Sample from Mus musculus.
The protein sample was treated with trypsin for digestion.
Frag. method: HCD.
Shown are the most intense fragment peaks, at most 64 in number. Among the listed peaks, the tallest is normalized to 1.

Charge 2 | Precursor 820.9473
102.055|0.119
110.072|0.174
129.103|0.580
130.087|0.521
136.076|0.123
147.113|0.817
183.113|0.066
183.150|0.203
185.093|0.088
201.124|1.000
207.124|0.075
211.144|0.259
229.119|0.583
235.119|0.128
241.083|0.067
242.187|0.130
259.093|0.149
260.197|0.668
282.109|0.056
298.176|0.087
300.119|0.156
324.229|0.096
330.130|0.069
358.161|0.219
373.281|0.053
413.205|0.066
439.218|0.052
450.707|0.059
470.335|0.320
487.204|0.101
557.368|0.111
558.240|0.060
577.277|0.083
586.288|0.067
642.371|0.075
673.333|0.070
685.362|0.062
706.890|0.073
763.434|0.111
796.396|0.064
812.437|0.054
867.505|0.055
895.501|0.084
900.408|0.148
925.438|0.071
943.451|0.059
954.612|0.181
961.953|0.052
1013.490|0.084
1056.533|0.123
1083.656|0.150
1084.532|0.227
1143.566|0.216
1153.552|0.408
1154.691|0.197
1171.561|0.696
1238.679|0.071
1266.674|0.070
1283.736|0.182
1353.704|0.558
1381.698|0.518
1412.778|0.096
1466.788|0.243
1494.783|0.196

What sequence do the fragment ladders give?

Precursor m/z 820.9473 at 2+ works out to 1639.880 Da neutral mass.

y series, C-terminal end first, starting from the mass of water plus a proton (19.018):
y1 147.113: +128.095 = K
y2 260.197: +113.084 = L/I
y3 373.281: +113.084 = L/I
y4 470.335: +97.054 = P
y5 557.368: +87.033 = S
y ion 954.612: +397.244 = an unresolved gap
y ion 1083.656: +129.044 = E
y ion 1154.691: +71.035 = A
y ion 1283.736: +129.045 = E
y ion 1412.778: +129.042 = E
From: last y ion; to: whole peptide (MH+); difference: 228.11 = a gap that may be D + L/I, or E + V, or M + P (this step gives no order)

Start at 1.007 (a proton) and follow the b series from the N-terminus:
b2 229.119: +228.112 = a gap that may be D + L/I, or E + V, or M + P (this step gives no order)
b3 358.161: +129.042 = E
b4 487.204: +129.043 = E
b5 558.240: +71.036 = A
b ion 900.408: +342.168 = a gap that may be R + W (this step gives no order)
b ion 1013.490: +113.082 = L/I
b ion 1084.532: +71.042 = A
b ion 1171.561: +87.029 = S
b ion 1381.698: +210.137 = a gap that may be L/I + P (this step gives no order)
b ion 1494.783: +113.085 = L/I
Going from the last b ion to the whole peptide (MH+ minus water): 128.09 = K

Given the precursor mass, the b ion at 900.408 and the y ion at 954.612 break bonds that are 213.13 apart: a gap that may be G + R, or N + V (this step gives no order)

Combined: [228.112]EEAE[213.13]LASPLLK. These steps give only the mass of each gap. I and L are not distinguished.

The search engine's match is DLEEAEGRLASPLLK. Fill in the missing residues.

228.112 Da is DL, whose residues add up to 228.111.
213.13 Da is GR, whose residues add up to 213.123.
The peptide's calculated mass is 1639.878 Da.

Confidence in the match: 0.99
Matched peaks: 147.113 y1, 260.197 y2, 373.281 y3, 470.335 y4, 557.368 y5, 954.612 y9, 1083.656 y10, 1154.691 y11, 1283.736 y12, 642.371 y12^2, 1412.778 y13, 706.890 y13^2, 763.434 y14^2, 229.119 b2, 358.161 b3, 487.204 b4, 558.240 b5, 900.408 b8, 450.707 b8^2, 1013.490 b9, 1084.532 b10, 1171.561 b11, 586.288 b11^2, 1381.698 b13, 1494.783 b14, 129.103 y1-H2O, 130.087 y1-NH3, 242.187 y2-H2O, 1153.552 b11-H2O, 577.277 b11-H2O^2, 201.124 a2, 1056.533 a10, 1143.566 a11, 1353.704 a13, 1466.788 a14, 812.437 parent-NH3^2, 183.150 PL-CO internal, 185.093 SP internal, 211.144 PL internal, 241.083 EE-H2O internal, 259.093 EE internal, 298.176 SPL internal, 324.229 PLL internal, 330.130 EEA internal, 102.055 immonium E